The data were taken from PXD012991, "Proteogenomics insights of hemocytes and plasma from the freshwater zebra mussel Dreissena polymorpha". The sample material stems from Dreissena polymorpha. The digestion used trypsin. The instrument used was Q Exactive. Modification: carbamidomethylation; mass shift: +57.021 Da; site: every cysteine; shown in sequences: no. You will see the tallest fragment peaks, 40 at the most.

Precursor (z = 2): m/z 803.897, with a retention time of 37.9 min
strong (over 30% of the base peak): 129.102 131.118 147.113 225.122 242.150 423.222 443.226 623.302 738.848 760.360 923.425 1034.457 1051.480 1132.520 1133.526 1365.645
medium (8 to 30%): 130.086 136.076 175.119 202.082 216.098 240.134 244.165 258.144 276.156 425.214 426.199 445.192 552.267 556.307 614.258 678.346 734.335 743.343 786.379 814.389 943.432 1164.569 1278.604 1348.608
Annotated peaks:
147.113 → y1
276.156 → y2
423.222 → y3
552.267 → y4
623.302 → y5
760.360 → y6
923.425 → y7
1051.480 → y8
1164.569 → y9
1278.604 → y10
1365.645 → y11
242.150 → b2
443.226 → b4
556.307 → b5
129.102 → y1-H2O
130.086 → y1-NH3
258.144 → y2-H2O
743.343 → y6-NH3
1034.457 → y8-NH3
1348.608 → y11-NH3
738.848 → y12-NH3++
225.122 → b2-NH3
425.214 → b4-H2O
426.199 → b4-NH3
202.082 → int SN
216.098 → int QS
136.076 → imm. Y
Best candidate: IQSNIQYHAEFEK - firm, 99%
Mods: none
Formula: C72H107N19O23
Intensity explained: 74%
Bonds covered: 11 of 12
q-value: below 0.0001
Observed mass: 1605.779 Da